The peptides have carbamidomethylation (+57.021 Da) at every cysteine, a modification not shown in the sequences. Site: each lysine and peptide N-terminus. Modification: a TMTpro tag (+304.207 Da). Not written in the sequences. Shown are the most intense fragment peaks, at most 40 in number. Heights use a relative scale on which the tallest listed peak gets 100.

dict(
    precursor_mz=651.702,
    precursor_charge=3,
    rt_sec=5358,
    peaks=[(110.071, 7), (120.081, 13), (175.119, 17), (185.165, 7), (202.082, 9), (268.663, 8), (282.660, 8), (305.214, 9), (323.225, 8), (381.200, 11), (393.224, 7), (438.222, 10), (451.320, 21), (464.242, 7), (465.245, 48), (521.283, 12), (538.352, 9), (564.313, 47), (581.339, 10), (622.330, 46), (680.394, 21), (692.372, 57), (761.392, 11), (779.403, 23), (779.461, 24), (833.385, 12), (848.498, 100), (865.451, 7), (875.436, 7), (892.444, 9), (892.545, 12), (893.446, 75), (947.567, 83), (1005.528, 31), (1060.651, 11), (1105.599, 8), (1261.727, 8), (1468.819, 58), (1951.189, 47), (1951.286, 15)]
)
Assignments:
| m/z | ion |
|---|---|
| 175.119 | y1 +R |
| 393.224 | y3 +AF |
| 521.283 | y4 +Q |
| 622.330 | y5 +T |
| 848.498 | y7 +LL |
| 947.567 | y8 +V |
| 1060.651 | y9 +I |
| 1261.727 | y11 +SN |
| 465.245 | b1 +C |
| 564.313 | b2 +V |
| 692.372 | b3 +Q |
| 779.403 | b4 +S |
| 893.446 | b5 +N |
| 1105.599 | b7 +IV |
| 761.392 | b4-H2O |
| 875.436 | b5-H2O |
| 865.451 | a5 |
| 202.082 | int. SN |
| 120.081 | immonium F |
| 305.214 | cleaved tag |
Putative peptide: CVQSNIVLLTQAFR
Confidence: very strong, 99%
Could also be: none
Elemental formula: C80[13C]7H146N22[15N]2O24S
Calculated mass: 1952.0838 Da
Neutral mass: 1952.084 Da
Order not shown by the fragments: A12-F13

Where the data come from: Biological source: Rattus norvegicus. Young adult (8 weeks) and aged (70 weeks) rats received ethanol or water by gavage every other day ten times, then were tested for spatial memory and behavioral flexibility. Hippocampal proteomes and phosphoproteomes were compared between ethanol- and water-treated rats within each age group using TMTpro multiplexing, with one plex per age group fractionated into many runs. The sample: material: hippocampus; time: aged (70 weeks old at start); tmt mix: ethanol gavage and water gavage rats; fraction: 19. The enzyme used for digestion was trypsin. Analysis was carried out on Q Exactive HF.